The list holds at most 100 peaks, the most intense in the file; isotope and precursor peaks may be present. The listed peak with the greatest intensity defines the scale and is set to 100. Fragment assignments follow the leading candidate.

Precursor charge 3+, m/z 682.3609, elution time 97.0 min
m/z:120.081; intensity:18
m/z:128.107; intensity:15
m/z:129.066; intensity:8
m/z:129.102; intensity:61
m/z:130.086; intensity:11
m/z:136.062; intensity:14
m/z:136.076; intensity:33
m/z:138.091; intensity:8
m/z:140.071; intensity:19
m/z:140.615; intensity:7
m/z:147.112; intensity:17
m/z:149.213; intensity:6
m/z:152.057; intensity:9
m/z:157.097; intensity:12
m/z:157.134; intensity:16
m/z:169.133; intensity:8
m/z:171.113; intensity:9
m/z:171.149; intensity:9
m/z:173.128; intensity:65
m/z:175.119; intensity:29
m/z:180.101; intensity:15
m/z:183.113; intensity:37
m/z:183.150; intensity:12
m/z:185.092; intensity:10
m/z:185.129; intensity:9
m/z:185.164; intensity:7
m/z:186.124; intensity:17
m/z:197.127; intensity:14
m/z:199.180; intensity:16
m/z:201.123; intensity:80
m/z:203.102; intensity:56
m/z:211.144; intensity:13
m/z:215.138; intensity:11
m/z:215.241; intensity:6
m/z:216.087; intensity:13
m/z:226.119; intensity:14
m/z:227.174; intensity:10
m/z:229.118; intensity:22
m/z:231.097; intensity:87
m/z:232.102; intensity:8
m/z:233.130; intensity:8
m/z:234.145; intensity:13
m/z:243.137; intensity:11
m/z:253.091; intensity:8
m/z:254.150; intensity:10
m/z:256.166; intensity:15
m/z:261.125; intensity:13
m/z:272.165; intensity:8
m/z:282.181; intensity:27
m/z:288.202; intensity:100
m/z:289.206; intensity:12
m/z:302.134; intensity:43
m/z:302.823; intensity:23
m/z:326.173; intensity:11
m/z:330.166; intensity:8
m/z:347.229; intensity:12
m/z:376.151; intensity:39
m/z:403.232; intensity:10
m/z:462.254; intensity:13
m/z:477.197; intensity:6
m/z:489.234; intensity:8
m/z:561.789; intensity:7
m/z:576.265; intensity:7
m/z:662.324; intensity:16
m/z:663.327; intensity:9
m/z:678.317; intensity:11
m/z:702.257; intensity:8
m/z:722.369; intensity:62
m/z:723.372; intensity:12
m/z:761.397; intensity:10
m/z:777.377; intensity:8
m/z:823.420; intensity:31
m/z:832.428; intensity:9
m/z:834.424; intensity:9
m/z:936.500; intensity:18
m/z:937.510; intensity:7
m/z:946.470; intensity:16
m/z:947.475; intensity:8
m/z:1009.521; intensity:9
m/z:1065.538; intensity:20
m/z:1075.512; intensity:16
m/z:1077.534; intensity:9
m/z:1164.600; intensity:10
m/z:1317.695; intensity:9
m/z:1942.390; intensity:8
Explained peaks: 175.12 y1, 288.20 y2, 403.23 y3, 662.32 y5, 761.40 y6, 832.43 y7, 946.47 y8, 1075.51 y9, 231.10 b2, 302.13 b3, 243.14 y4-NH3++, 203.10 a2, 232.10 b2 isotope, 289.21 y2 isotope, 663.33 y5 isotope, 947.48 y8 isotope
Ranking:
1. TEAISLINKENAVC(cam)VDIR (confident)
PTMs: carbamidomethylation on C14
Explained intensity: 28%
Bond coverage: 10 of 17
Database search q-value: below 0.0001
Protein match: Rhodanese-like protein (PMI3182, B4F138)
Residues: 44-61
Further peaks fit a co-eluting peptide: VTVELTPYDLSK, charge 2, m/z 682.87; its peaks: 147.11 y1, 201.12 b2, 234.15 y2, 347.23 y3, 462.25 y4, 722.37 y6, 823.42 y7, 936.50 y8, 1065.54 y9

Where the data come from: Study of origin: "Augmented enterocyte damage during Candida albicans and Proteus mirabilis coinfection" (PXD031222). Species in the dataset: Candida albicans and Proteus mirabilis HI4320. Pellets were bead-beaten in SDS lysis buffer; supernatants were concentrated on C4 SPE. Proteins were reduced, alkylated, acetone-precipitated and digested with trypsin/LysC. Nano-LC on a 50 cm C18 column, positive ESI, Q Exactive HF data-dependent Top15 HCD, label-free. Conditions of this sample: strain: HI4320; medium: KBM cell culture medium; treatment: none (unconditioned medium); time: 5 h. Protease used: trypsin. Mass spectrometer: Q Exactive HF.